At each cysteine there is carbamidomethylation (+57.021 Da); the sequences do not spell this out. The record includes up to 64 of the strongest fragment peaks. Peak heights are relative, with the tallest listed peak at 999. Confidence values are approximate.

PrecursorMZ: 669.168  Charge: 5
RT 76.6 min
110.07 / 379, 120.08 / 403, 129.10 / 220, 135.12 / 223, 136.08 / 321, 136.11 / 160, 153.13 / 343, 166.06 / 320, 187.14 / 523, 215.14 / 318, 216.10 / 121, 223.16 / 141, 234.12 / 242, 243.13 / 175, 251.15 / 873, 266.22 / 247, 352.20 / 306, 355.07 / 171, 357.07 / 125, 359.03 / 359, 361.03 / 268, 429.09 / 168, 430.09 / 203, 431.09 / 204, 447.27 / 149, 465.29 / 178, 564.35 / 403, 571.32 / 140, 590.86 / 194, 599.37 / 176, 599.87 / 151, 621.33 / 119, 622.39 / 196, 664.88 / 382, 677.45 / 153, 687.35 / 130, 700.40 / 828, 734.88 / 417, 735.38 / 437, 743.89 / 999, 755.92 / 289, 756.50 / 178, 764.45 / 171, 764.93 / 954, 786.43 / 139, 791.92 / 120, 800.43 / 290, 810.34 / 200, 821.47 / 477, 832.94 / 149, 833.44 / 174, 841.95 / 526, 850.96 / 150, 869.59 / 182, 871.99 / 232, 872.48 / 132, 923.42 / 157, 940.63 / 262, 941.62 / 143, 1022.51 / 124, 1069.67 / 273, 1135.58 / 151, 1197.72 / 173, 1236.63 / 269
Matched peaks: y1+ at 153.13, y2+ at 266.22, y5+ at 622.39, y6+ at 756.50, y7+ at 869.59, y8+ at 940.63, y9+ at 1069.67, y10+ at 1197.72, y10++ at 599.37, y11++ at 664.88, y12++ at 700.40, y13++ at 764.93, y14++ at 821.47, y15++ at 871.99, b2+ at 251.15, b3+ at 352.20, b4+ at 465.29, b5+ at 564.35, b6+ at 677.45, b13++ at 743.89, b14++ at 800.43, b15++ at 850.96, y1-H2O+ at 135.12, y1-NH3+ at 136.11, y10-NH3++ at 590.86, y13-H2O++ at 755.92, b4-H2O+ at 447.27, b13-H2O++ at 734.88, b13-NH3++ at 735.38, b14-NH3++ at 791.92, b15-H2O++ at 841.95, a2+ at 223.16, int TI-CO at 187.14, int TI at 215.14, int LE at 243.13, H immonium at 110.07
ID: IHTIVISVQHNEDITLEAMQEALK[+6.0201]EQVIK[+6.0201]
Assignment confidence: 99%
Alternative assignments: nothing close
Formula: C134[13C]12H245N39O47S
Calculated monoisotopic mass: 3340.8103 Da
Cleavages seen: 19 of 28
Taxon: Mus musculus
Precursor neutral mass: 3340.804 Da

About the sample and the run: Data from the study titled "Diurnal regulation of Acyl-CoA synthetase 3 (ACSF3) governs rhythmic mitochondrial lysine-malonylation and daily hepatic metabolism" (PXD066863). The sample originates from Mus musculus. Conditions of this sample: material: liver; genotype: Acsf3 knockdown (sh-Acsf3); time: 21 hour; extract: anti-malonyl-lysine antibody enrichment; spike-in: heavy SILAC liver reference mix. Digestion: trypsin. Instrument: Orbitrap Exploris 480 (fragmentation by HCD).